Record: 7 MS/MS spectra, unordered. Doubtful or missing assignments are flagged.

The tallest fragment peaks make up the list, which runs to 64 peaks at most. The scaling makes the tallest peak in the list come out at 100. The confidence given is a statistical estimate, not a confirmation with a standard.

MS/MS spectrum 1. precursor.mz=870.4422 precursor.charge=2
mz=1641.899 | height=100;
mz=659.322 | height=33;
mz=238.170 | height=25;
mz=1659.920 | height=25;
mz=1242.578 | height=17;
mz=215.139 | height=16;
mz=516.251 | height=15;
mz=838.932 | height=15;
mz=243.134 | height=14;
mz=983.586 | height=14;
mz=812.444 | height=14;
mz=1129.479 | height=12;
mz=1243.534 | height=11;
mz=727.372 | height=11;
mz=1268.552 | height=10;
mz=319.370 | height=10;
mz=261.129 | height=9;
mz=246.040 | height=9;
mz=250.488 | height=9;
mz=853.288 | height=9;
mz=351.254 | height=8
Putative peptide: DR[Label:13C(6)]PASGS[Phospho]PFQLFLSK[Label:2H(4)]
Estimated probability: 0.75
Other candidates: DR[Label:13C(6)]PAS[Phospho]GSPFQLFLSK[Label:2H(4)] (0.10)
The site of the modification is ambiguous.
From protein: E3 ubiquitin-protein ligase UHRF1 (UHRF1, Q96T88)
Explained peaks (top candidate):
  238.17 y2
  261.13 b2-17
  351.25 y3
  516.25 b5-17
  659.32 b7-98
  983.59 y8
  1129.48 b10

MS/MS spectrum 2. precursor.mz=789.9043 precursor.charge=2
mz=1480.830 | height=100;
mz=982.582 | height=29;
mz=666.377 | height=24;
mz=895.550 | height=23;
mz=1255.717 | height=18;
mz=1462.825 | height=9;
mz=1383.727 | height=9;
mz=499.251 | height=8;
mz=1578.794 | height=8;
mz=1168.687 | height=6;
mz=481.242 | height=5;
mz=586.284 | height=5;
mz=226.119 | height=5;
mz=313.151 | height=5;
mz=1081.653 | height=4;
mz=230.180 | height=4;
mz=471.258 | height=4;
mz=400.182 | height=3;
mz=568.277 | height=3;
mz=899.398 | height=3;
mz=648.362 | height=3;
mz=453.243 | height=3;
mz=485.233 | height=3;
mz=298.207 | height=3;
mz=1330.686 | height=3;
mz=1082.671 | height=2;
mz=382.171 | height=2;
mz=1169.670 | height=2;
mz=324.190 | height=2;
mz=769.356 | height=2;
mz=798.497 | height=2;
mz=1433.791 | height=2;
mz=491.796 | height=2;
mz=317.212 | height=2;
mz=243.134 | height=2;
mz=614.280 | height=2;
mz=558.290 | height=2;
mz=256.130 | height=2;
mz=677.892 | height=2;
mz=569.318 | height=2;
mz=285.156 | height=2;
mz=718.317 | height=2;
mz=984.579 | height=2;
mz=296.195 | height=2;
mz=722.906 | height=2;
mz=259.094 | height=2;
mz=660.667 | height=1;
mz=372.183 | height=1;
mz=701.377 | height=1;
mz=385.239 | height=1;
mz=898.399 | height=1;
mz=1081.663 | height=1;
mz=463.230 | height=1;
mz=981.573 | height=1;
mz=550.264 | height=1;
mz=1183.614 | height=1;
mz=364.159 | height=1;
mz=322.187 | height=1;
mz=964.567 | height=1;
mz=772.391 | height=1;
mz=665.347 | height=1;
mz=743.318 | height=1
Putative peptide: GS[Phospho]VSSVSPK[Label:2H(4)]PPSSFK[Label:2H(4)]
Estimated probability: 0.99
Other candidates: none in contention
Calculated mass: 1577.7942 Da
Error: -0.1 ppm
Bonds covered: 10 of 14
From protein: Denticleless protein homolog (DTL, Q9NZJ0)
Explained peaks:
  226.12 b3-98
  230.18 int(PK[Label:2H(4)])
  298.21 y2
  313.15 b4-98
  317.21 int(SPK[Label:2H(4)])
  385.24 y3
  400.18 b5-98
  491.80 y9^2
  499.25 b6-98
  586.28 b7-98
  648.36 y6-18
  666.38 y6
  677.89 y13^2
  798.50 y7
  895.55 y8
  964.57 y9-18
  982.58 y9
  1081.65 y10
  1168.69 y11
  1255.72 y12
  1330.69 b14-98

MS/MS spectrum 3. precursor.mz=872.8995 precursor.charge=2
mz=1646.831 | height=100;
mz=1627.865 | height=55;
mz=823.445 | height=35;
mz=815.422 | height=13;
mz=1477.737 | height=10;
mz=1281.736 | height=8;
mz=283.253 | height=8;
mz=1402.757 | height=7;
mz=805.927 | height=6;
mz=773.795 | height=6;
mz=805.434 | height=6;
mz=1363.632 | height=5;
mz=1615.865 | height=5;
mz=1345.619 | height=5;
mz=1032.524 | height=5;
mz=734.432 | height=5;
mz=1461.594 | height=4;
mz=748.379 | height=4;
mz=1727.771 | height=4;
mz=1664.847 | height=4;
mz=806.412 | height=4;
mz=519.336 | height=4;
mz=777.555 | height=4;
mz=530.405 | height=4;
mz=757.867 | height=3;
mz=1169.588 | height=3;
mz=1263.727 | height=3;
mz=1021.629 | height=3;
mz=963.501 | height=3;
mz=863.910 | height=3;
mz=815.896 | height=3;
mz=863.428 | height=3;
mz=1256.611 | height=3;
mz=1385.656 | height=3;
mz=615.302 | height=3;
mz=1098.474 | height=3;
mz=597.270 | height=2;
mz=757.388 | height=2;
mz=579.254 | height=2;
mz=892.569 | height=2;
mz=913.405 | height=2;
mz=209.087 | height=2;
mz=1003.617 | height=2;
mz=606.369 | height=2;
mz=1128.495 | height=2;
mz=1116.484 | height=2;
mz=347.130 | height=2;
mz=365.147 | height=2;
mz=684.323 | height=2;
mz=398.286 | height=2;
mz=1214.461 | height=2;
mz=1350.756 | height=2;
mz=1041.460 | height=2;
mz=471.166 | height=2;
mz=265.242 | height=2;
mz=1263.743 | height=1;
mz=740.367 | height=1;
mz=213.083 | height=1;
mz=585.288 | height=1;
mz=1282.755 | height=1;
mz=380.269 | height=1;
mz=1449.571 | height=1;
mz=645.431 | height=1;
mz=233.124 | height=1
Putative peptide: K[Label:2H(4)]EESHS[Phospho]NDQSPQIR[Label:13C(6)]
Estimated probability: 0.90
Other candidates: none in contention
Calculated mass: 1743.7822 Da
Error: +1.3 ppm
Bonds covered: 5 of 13
From protein: Echinoderm microtubule-associated protein-like 4 (EML4, Q9HC35)
Explained peaks:
  519.34 y4
  585.29 y10-98^2
  606.37 y5
  615.30 b5
  684.32 b6-98
  734.43 y6
  863.91 precursor-18^2
  913.41 b8-98
  963.50 y8
  1032.52 y9-98
  1041.46 b9-98
  1128.50 b10-98
  1169.59 y10-98
  1256.61 y11-98
  1385.66 y12-98

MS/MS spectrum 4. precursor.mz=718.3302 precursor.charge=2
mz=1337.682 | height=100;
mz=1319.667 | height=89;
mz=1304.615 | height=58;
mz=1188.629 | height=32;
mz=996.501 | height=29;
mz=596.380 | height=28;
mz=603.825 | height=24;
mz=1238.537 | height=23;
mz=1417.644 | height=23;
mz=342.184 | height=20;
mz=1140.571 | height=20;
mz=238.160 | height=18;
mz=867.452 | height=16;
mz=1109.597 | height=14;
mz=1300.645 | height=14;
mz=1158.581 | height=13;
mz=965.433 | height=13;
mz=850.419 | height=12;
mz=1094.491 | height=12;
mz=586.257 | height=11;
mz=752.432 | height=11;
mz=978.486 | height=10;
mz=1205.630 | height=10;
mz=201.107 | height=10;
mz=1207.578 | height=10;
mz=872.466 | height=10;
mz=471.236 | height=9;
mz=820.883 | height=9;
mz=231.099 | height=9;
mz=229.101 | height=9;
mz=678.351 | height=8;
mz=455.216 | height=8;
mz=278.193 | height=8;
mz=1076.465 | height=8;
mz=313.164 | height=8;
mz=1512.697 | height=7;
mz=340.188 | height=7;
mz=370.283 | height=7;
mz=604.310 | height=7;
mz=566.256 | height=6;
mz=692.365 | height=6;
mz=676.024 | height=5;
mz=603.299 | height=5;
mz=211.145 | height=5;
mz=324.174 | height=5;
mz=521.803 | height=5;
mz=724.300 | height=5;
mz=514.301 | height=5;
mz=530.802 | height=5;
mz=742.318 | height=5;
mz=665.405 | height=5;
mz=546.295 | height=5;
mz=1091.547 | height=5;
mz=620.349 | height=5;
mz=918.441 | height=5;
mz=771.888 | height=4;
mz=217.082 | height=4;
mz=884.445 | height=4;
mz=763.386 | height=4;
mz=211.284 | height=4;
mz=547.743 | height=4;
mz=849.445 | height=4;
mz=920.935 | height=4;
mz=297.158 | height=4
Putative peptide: MPIEDSS[Phospho]PEK[Label:2H(4)]GR[Label:13C(6)]
Estimated probability: 0.98
Other candidates: none in contention
Calculated mass: 1434.6459 Da
Error: -0.1 ppm
Bonds covered: 9 of 11
From protein: Nuclear receptor corepressor 1 (NCOR1, O75376)
Explained peaks:
  201.11 a2
  211.15 int(PI)
  229.10 b2
  238.16 y2
  324.17 b3-18
  340.19 int(PIE)
  342.18 b3
  370.28 y3
  455.22 int(PIED)
  471.24 b4
  547.74 y9^2
  586.26 b5
  596.38 y5
  603.83 y11-98^2
  665.41 y6-98
  742.32 b7-98
  752.43 y7-98
  763.39 y6
  850.42 y7
  867.45 y8-98
  965.43 y8
  996.50 y9-98
  1076.47 y9-18
  1094.49 y9
  1109.60 y10-98
  1207.58 y10
  1304.62 y11

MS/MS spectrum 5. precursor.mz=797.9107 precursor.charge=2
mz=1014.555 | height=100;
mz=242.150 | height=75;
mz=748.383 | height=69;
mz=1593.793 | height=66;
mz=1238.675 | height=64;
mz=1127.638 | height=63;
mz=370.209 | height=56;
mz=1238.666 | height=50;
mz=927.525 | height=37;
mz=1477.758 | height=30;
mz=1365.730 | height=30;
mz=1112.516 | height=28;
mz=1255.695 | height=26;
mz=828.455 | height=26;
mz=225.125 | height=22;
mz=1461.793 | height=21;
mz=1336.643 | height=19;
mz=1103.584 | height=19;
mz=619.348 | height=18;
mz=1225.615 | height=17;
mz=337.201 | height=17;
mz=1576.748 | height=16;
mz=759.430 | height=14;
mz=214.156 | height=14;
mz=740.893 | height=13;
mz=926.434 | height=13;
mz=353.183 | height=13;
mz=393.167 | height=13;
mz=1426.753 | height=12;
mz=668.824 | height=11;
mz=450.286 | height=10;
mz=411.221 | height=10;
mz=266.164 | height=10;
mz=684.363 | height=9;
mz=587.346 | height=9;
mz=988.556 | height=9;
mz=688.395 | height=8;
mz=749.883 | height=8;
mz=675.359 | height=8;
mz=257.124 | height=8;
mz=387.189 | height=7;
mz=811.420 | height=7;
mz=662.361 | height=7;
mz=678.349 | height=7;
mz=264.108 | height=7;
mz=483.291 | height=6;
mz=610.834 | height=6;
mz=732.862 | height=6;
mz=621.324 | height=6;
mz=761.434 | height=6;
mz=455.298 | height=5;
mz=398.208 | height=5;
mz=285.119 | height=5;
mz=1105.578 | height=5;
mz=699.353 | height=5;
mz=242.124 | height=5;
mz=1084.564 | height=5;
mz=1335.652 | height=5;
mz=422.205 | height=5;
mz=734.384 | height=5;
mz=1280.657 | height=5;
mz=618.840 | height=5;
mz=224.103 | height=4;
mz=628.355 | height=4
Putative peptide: LQQLSVS[Phospho]ATHLADK[Label:2H(4)]
Estimated probability: 0.99
Other candidates: none in contention
Calculated mass: 1593.8065 Da
Error: +0.2 ppm
Bonds covered: 10 of 13
From protein: Protein moonraker (KIAA0753, Q2KHM9)
Explained peaks:
  214.16 a2
  225.13 b2-17
  242.15 b2
  257.12 int(QQ)
  266.16 y2
  337.20 y3
  353.18 b3-17
  370.21 b3
  450.29 y4
  455.30 a4
  483.29 b4
  587.35 y5
  628.36 y12-98^2
  668.82 y12-17^2
  688.40 y6
  732.86 y13-17^2
  759.43 y7
  828.46 y8-98
  926.43 y8
  927.53 y9-98
  1014.56 y10-98
  1112.52 y10
  1127.64 y11-98
  1225.62 y11
  1255.70 y12-98
  1335.65 y12-18
  1336.64 y12-17

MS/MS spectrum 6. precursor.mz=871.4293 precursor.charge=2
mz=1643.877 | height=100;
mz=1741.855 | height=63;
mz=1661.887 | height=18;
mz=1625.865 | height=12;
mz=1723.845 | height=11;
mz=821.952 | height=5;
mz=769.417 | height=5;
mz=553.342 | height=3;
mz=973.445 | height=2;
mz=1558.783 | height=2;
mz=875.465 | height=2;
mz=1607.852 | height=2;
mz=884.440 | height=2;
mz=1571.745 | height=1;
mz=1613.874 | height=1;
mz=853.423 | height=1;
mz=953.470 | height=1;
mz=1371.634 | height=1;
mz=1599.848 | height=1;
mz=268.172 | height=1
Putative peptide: LGSLSAR[Label:13C(6)]S[Phospho]DSEATISR[Label:13C(6)]
Estimated probability: 0.55
Other candidates: LGSLS[Phospho]AR[Label:13C(6)]SDSEATISR[Label:13C(6)] (0.30); something unlisted (0.15)
The site of the modification is ambiguous.
From protein: Centrosomal protein of 170 kDa (CEP170, Q5SW79)
Explained peaks (top candidate):
  268.17 y2
  553.34 y5
  769.42 y7
  875.47 b9-98
  884.44 y8
  953.47 y9-98
  973.45 b9
  1371.63 y12
  1571.75 y14
  1741.86 precursor

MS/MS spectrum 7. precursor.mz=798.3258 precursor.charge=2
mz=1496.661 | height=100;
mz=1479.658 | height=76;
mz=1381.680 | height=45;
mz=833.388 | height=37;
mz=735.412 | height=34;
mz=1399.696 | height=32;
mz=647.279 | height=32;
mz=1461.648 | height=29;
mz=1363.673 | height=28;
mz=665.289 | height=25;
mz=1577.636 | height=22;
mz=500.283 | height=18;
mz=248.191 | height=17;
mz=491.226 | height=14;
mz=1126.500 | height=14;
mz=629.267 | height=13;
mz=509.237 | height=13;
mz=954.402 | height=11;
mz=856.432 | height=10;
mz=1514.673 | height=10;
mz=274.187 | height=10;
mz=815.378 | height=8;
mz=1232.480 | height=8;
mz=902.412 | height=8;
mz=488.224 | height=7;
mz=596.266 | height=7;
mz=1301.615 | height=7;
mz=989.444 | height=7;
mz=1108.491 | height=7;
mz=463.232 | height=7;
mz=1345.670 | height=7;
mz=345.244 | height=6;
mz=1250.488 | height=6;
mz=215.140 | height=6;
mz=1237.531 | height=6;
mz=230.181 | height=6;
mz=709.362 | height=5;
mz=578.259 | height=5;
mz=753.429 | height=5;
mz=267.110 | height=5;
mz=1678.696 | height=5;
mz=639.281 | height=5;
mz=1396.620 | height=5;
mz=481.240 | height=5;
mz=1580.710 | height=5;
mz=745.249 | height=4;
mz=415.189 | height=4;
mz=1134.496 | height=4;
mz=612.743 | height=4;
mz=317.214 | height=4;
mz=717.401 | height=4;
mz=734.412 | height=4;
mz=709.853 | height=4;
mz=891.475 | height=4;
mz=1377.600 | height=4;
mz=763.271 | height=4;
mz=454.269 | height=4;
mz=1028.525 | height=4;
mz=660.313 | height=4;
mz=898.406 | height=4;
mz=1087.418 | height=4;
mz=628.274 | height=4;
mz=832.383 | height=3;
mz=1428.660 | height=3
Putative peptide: EIEHSS[Phospho]PPSHS[Phospho]PK[Label:2H(4)]
Estimated probability: 0.98
Other candidates: none in contention
Calculated mass: 1594.6368 Da
Error: +0.2 ppm
Bonds covered: 7 of 12
From protein: Lysosomal cholesterol signaling protein (GPR155, Q7Z3F1)
Explained peaks:
  215.14 a2
  230.18 y2-18
  248.19 y2
  317.21 y3-98
  415.19 y3
  454.27 y4-98
  481.24 a4
  491.23 b4-18
  509.24 b4
  578.26 b5-18
  596.27 b5
  612.74 y10^2
  628.27 y11-98^2
  639.28 y5
  665.29 b6-98
  735.41 y7-98
  763.27 b6
  815.38 y7-18
  833.39 y7
  902.41 y8-98
  989.44 y9-98
  1087.42 y9
  1126.50 y10-98
  1250.49 b11-98

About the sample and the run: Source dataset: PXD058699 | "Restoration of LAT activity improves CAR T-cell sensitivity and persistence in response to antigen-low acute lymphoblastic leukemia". Sample origin: Homo sapiens. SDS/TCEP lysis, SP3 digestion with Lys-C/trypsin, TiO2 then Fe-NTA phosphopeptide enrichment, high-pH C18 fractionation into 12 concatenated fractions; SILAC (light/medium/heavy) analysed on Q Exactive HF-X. Digested with trypsin. Acquired on Q Exactive HF-X. Note that fragments of known charge are reported as if singly charged.